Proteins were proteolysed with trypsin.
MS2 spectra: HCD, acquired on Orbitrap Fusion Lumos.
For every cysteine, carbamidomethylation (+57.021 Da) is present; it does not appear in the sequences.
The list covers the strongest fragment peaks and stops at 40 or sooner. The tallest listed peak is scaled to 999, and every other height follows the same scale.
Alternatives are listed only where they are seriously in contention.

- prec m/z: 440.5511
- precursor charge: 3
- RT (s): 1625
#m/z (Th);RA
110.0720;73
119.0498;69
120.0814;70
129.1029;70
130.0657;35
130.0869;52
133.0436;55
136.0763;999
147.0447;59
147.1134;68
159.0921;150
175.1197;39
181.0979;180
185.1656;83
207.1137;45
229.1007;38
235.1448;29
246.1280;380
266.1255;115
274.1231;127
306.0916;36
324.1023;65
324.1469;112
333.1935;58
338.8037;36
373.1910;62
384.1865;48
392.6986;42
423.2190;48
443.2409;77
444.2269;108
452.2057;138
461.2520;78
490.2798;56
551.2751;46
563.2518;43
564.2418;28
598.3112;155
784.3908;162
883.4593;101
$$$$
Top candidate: YCLVWHQWK, probability 99%
Modifications: only the fixed ones; Molecular formula: C64H86N16O13S; Theoretical neutral mass: 1318.6281 Da; Precursor mass error: +2.6 ppm; Share of listed intensity explained: 80%; Cleavages seen: 7 of 8; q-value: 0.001
Assigned peaks: imm(H) 110.0720; y1-H2O 129.1029; y1-NH3 130.0869; imm(C(cam)) 133.0436; imm(Y) 136.0763; y1 147.1134; imm(W) 159.0921; int. CL-CO 246.1280; int. HQ 266.1255; int. CL 274.1231; b2-H2O 306.0916; b2 324.1023; int. WH 324.1469; y2 333.1935; int. CLV 373.1910; y5-NH3(2+) 384.1865; y5(2+) 392.6986; y3-H2O 443.2409; y3-NH3 444.2269; int. WHQ 452.2057; y3 461.2520; int. VWHQ 551.2751; y4 598.3112; y5 784.3908; y6 883.4593